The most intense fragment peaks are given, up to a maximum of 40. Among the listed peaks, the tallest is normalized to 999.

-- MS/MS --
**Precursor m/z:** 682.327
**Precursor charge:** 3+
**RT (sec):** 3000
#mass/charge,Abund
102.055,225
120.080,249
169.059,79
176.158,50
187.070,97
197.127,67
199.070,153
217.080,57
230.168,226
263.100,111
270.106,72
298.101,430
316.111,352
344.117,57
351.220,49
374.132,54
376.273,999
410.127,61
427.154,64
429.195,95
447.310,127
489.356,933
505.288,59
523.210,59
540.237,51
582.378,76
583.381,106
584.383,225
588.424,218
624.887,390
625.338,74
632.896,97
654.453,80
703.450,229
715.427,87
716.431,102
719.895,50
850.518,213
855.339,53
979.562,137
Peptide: [Acetyl]-GSEINDNT[Phospho]IEFDVLK[TMT6plex]
How sure: 0.99
Mods: acetylation on the N-terminus, phosphorylation on T8 and a TMT 6/10/11-plex tag on K15
Molecular formula: C83[13C]4H139N19[15N]O34P
Calculated mass: 2043.9605 Da
Explained intensity: 71%
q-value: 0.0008
Protein: UPF0297 protein CA_C1679 (CA_C1679, Q97IG2)
Position in protein: 2-16
Neutral mass: 2043.959 Da
Matched peaks:
102.055: imm. E
120.080: imm. F
169.059: b2-H2O
187.070: b2
199.070: internal-SE-H2O
217.080: internal-SE
230.168: cleaved tag
263.100: internal-FD
298.101: b3-H2O
316.111: b3
344.117: internal-NDN
376.273: y1
429.195: b4
489.356: y2
588.424: y3
703.450: y4
850.518: y5
855.339: b8-H3PO4
979.562: y6

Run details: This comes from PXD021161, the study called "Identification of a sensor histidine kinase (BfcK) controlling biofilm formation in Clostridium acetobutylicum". The origin of the sample is Clostridium acetobutylicum. Phosphoproteomic comparison of Clostridium acetobutylicum strains, including a histidine kinase (bfcK) disruptant that loses biofilm formation, grown in P2 medium. Cells were sampled at 12 h (exponential) and 36 h (solventogenesis) and analysed by TMT-labelled proteomics and phosphoproteomics. Cells ground in liquid nitrogen, lysed in urea, trypsin digested, TMT labelled, high-pH reverse-phase fractionation, IMAC phosphopeptide enrichment, LC-MS/MS on Q Exactive. Recorded for this sample: medium: P2 fermentation medium. Proteins were cut into peptides with trypsin. The spectra come from Q Exactive, and fragmentation was by HCD.